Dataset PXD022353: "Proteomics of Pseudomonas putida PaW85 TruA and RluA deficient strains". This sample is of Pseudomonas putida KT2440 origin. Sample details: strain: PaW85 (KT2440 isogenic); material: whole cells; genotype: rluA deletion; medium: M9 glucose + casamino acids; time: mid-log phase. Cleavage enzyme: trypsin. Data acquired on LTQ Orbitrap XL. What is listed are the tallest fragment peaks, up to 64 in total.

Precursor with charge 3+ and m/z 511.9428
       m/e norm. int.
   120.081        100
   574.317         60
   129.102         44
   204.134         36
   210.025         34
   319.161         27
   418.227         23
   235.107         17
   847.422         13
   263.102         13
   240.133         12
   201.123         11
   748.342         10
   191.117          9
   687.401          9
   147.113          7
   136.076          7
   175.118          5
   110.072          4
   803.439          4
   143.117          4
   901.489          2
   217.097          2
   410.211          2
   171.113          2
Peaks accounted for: {"imm(F)": 120.081, "y1-H2O": 129.102, "int LG-CO": 143.117, "y1": 147.113, "int LG": 171.113, "y2": 204.134, "a2": 235.107, "b2": 263.102, "y3": 319.161, "y4": 418.227, "y6": 574.317, "y7": 687.401, "b6": 748.342, "b7": 847.422, "y9": 901.489}
Plausible peptides: {"FDIEKDVLGVVDGK": "confident, 99%"}
Formula: C69H112N16O23
Theoretical neutral mass: 1532.8086 Da
Precursor mass error: -1.3 ppm
Bond coverage: 9 of 13
Observed mass: 1532.807 Da